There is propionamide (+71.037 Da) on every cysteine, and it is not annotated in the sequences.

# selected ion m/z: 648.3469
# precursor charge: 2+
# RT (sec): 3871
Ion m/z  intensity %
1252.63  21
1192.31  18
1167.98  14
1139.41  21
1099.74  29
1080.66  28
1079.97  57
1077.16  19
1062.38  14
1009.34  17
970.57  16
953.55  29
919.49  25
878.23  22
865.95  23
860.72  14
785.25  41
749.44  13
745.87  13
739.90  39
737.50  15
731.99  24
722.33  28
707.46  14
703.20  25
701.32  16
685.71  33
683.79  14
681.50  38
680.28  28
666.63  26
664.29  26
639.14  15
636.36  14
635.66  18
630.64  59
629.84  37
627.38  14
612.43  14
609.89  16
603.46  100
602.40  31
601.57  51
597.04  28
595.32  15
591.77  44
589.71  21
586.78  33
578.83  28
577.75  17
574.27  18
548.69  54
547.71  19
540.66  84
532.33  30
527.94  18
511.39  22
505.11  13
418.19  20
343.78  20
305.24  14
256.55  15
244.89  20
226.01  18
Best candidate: LTQSYEGVLTGK (confidence 90%)
Modifications: none
Molecular formula: C57H94N14O20
Calculated mass: 1294.6769 Da
Mass error: +1.8 ppm
Matched intensity: 13%
Cleavages seen: 6 of 11
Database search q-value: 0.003
Taxon: Desulfovibrio falkowii
Observed mass: 1294.679 Da
Fragment ions:
* 305.24 = y3
* 418.19 = y4
* 574.27 = y6
* 703.20 = y7
* 953.55 = y9
* 591.77 = y11^2
* 722.33 = b6
* 878.23 = b8
* 639.14 = precursor-H2O^2

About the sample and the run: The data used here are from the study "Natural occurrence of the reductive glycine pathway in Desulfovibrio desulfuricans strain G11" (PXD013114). The sample material stems from Desulfovibrio falkowii. Cell pellets sonicated; 10 µg protein on C18 Empore stage-tip, DTT reduction, alkylation, on-tip trypsin digestion; nanoLC (Magic C18AQ) with LTQ-Orbitrap XL, label-free. Digestion protease: trypsin. How were the ions fragmented? By CID. Fragment m/z values are accurate only to about 0.5.